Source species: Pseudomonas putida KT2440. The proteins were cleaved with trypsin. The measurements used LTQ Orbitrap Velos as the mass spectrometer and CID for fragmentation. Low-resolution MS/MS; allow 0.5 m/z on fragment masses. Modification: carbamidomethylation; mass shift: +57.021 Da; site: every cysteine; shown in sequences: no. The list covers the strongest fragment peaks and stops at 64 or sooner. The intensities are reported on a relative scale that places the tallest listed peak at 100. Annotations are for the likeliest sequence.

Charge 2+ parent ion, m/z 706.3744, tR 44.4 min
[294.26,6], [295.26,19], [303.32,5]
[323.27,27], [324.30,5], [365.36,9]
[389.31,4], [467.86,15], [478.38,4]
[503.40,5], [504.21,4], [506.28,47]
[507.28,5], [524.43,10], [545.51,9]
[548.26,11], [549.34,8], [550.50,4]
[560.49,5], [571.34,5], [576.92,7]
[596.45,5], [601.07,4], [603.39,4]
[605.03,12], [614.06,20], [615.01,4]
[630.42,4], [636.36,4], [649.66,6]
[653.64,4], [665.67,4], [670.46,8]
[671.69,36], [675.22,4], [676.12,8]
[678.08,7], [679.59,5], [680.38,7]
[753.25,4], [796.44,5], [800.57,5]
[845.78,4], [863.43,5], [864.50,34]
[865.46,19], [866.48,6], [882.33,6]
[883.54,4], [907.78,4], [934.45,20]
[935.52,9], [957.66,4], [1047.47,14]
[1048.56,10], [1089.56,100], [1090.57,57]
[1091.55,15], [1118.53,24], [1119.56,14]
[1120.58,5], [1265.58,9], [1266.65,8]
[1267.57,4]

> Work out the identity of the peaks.
294.26 y2, 295.26 a4, 323.27 b4 or b7 2+, 365.36 y3, 467.86 b10 2+, 478.38 y4, 524.43 b11 2+, 545.51 y10 2+, 548.26 b6, 549.34 y5, 614.06 y11 2+, 863.43 b9, 864.50 y8, 865.46 y8 isotope, 934.45 b10, 935.52 b10 isotope, 1047.47 b11, 1048.56 b11 isotope, 1089.56 y10, 1090.57 y10 isotope, 1118.53 b12, 1119.56 b12 isotope, 1265.58 b13, 1266.65 b13 isotope

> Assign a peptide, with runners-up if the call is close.
GGAHPQPAFAIAFK (near certain)